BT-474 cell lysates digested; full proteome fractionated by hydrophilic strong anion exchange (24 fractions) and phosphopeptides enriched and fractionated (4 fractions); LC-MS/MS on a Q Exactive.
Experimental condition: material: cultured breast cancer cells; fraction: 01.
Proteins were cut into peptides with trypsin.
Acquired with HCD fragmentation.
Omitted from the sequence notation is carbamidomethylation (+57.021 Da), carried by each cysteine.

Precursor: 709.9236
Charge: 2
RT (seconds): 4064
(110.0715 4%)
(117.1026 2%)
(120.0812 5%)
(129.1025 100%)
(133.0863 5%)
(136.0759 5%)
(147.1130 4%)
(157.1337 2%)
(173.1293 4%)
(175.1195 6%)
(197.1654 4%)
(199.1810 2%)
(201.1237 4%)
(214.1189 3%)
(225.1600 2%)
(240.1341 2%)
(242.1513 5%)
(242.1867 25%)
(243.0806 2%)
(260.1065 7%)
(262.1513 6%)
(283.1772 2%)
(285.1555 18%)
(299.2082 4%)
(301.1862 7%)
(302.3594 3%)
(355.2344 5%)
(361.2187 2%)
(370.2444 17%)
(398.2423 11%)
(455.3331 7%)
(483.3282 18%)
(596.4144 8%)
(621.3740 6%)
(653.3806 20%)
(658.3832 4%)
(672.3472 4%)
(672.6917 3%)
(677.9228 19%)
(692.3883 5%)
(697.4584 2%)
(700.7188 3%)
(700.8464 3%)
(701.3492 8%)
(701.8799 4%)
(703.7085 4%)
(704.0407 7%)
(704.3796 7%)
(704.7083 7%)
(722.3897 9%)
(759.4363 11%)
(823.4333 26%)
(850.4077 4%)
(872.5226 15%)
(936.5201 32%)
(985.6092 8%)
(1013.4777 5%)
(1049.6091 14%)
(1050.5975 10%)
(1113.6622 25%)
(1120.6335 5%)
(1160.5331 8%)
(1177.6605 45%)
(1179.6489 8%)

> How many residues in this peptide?
Residue count: 13.

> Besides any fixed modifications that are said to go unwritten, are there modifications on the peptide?
Yes, the peptide is modified: oxidation on M9.

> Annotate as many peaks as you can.
- 1177.66: y11
- 936.52: y8
- 823.43: y7
- 242.19: b2
- 1113.66: y11-CH4SO
- 653.38: y12++
- 677.92: precursor-CH4SO++
- 483.33: b5
- 370.24: b4
- 872.52: y8-CH4SO
- 1049.61: y9
- 759.44: y7-CH4SO
- 722.39: y6
- 596.41: b6
- 985.61: y9-CH4SO
- 455.33: a5
- 704.38: y6-H2O
- 175.12: y1
- 262.15: y2
- 242.15: int. GAI
- 355.23: int. GAIL
- 1120.63: y10
- 299.21: b3
- 225.16: b2-NH3
- 697.46: b7
- 361.22: y3

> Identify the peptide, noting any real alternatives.
LKGAILTTM[Oxidation]LVSR
Confidence: 99%

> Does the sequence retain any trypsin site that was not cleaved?
Number missed: 1, directly after K2.